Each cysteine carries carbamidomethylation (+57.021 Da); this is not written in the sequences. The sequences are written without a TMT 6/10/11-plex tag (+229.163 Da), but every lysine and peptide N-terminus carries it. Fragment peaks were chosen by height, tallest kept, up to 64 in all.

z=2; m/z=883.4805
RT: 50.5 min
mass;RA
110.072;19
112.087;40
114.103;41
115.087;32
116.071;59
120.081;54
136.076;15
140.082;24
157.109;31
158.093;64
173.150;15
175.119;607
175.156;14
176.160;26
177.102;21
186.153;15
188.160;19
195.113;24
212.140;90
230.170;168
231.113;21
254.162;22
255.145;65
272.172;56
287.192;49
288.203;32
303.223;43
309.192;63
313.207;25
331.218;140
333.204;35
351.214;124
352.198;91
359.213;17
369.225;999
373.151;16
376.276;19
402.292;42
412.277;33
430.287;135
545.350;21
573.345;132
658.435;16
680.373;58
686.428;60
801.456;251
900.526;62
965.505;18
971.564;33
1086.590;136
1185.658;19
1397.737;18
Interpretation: TVE(me)LDVADVPDPPR
Reliability: 90%
Other possibilities: nothing close
Theoretical neutral mass: 1764.9461 Da; Error: +0.2 ppm; Intensity explained: 83%; Bonds covered: 12 of 13; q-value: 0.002; From protein: Titin (Ttn, A2ASS6); Location: 32902-32915; Precursor neutral mass: 1764.946 Da; Stretches of unproven order: P10-D11
Identified fragments:
  112.087 imm. R-NH3
  157.109 y1-H2O
  158.093 y1-NH3
  175.119 y1
  195.113 int(PP)
  230.170 whole tag
  254.162 y2-H2O
  255.145 y2-NH3
  272.172 y2
  303.223 a1
  331.218 b1
  351.214 y3-H2O
  352.198 y3-NH3
  369.225 y3
  402.292 a2
  412.277 b2-H2O
  430.287 b2
  545.350 a3
  573.345 b3
  658.435 a4
  680.373 y6
  686.428 b4
  801.456 b5
  900.526 b6
  965.505 y9
  971.564 b7
  1086.590 b8
  1185.658 b9
  1397.737 b11

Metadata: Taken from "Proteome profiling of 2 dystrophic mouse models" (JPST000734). Derived from Mus musculus. Proteolysis: trypsin. Fragment spectra were generated by HCD and measured on Q Exactive.